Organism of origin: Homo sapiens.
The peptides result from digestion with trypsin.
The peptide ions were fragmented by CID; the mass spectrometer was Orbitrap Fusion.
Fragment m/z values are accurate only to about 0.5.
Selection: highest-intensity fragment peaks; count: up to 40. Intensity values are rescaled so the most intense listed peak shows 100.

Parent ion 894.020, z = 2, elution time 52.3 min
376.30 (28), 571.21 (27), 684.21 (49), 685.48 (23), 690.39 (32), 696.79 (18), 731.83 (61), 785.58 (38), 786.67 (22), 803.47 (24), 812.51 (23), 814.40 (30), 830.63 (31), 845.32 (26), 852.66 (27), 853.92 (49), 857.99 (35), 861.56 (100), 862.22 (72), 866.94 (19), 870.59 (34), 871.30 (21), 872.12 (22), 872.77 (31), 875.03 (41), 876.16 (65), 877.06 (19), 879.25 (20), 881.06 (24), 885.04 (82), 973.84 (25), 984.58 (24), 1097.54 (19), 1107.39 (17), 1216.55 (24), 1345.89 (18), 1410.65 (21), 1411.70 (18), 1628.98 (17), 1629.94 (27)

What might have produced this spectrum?
[TMT6plex]-IVENEK[Acetyl]INAEK[TMT6plex]
Probability correct: 99%

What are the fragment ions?
  376.30 y1+
  571.21 b3+
  685.48 b4+
  690.39 y4+
  803.47 y5+
  814.40 b5+
  885.04 precursor-H2O++
  984.58 b6+
  1097.54 b7+
  1216.55 y8+
  1345.89 y9+

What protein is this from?
Protein dpy-30 homolog (DPY30, Q9C005), residues 30 to 40.

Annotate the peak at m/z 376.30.
The m/z 376.30 peak is y1+, meaning the last residue (K), charge 1+.